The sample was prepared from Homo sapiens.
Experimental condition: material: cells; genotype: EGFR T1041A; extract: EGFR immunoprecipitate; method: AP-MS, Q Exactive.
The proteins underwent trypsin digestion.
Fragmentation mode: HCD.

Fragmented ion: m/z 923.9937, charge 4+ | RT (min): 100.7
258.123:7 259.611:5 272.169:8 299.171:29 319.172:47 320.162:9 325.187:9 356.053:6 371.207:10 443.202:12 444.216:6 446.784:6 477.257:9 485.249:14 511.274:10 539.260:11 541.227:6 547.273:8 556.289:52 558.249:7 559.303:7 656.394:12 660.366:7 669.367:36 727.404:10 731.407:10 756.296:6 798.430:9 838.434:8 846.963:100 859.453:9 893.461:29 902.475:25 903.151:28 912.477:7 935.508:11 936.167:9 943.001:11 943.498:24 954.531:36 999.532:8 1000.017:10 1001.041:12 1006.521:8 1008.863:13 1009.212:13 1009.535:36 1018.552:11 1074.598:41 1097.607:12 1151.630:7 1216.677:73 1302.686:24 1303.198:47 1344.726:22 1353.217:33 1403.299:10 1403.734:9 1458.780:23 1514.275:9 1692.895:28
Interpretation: LGQWAIGYVTGDGNILQTIPHNKPLFQALIDGSR 0.99
Chemical formula: C168H262N46O48
Monoisotopic mass: 3691.9475 Da
Precursor error: -0.5 ppm
Share of listed intensity explained: 69%
Bonds covered: 18 of 33
Source protein: E3 ubiquitin-protein ligase CBL-B (CBLB, Q13191)
Protein positions: 292-325
Protein's organism: Homo sapiens
Observed mass: 3691.946 Da
Annotation: y(15)++ at 846.963, y(11) at 1216.677, b(5) at 556.289, y(3) at 319.172, y(24)++ iso1 at 1303.198, y(19)++ at 1074.598, y(18)-NH3++ at 1009.535, b(6) at 669.367, y(25)++ at 1353.217, b(3) at 299.171, y(15) at 1692.895, y(25)+++ at 902.475, y(24)++ at 1302.686, y(13) at 1458.780, y(25)-NH3++ at 1344.726, b(4) at 485.249, y(28)+++ at 1008.863, GQWA internal at 443.202, b(5)-NH3 at 539.260, y(26)+++ at 935.508, y(7) at 731.407, WAI internal at 371.207, PHNK internal at 477.257, y(14)++ at 798.430, GYV internal at 320.162, y(8) at 859.453, y(15)-NH3++ at 838.434, y(9) at 1006.521, y(5) at 547.273, y(6) at 660.366, WA internal at 258.123